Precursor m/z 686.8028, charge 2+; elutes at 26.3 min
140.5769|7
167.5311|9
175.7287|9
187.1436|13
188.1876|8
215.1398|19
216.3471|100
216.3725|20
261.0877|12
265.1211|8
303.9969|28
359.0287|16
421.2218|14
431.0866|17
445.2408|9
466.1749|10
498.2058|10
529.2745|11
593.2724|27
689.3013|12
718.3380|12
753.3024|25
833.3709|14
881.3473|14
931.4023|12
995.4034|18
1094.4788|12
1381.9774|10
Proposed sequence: ITYNQC[Carbamidomethyl]GDVM[Oxidation]R
Confidence in the match: 99%
Alternative assignments: -
PTMs: carbamidomethylation on C6 and oxidation on M10
Elemental formula: C55H89N17O20S2
Share of listed intensity explained: 34%
Bonds covered: 5 of 10
Residues whose order the peaks leave open: I1-T2, N4-Q5, G7-D8, V9-R11
Marked peaks:
- a2, 187.1436
- b2, 215.1398
- y3, 421.2218
- y8 2+, 498.2058
- y5-CH4SO, 529.2745
- y5, 593.2724
- y6-CH4SO, 689.3013
- y6, 753.3024
- y8-CH4SO, 931.4023
- y8, 995.4034

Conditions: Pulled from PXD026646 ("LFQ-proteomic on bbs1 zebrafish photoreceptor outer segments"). Biological source: Danio rerio. Protein cleavage by trypsin. MS2 spectra: HCD, acquired on Q Exactive HF.